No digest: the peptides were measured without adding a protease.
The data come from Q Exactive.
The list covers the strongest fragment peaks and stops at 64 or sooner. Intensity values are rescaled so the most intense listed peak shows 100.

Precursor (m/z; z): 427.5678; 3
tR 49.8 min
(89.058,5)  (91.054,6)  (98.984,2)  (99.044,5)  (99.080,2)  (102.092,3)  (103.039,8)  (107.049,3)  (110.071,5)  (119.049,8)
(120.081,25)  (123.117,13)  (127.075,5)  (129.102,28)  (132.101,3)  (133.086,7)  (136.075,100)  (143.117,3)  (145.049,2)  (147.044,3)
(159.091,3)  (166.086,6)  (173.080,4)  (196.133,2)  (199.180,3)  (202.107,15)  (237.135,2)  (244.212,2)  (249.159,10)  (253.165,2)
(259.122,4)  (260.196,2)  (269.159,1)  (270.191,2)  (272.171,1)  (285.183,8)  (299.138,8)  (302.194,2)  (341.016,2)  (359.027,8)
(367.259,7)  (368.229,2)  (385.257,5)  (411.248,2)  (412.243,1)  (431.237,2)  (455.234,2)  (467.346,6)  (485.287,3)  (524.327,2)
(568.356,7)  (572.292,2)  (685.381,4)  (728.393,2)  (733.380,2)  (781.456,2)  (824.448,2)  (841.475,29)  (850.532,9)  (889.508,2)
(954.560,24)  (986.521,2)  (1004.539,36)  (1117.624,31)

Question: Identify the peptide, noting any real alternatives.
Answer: YYIRWNPRI
P(correct): 99%
Alternative assignments: nothing close

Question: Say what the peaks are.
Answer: y1 +I (132.10); y3 +PR (385.26); y5 +WN (685.38); y6 +R (841.48); y7 +I (954.56); y8 +Y (1117.62); y2-H2O (270.19); y3-NH3 (368.23); y6-NH3 (824.45); a2 (299.14); imm. Y (136.08); imm. W (159.09)

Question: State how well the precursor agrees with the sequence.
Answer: Against the calculated m/z of 427.5681, the error is -0.8 ppm.

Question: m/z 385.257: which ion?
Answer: The ion observed at m/z 385.257 is y3. It represents the last 3 residues (PRI), charge 1+.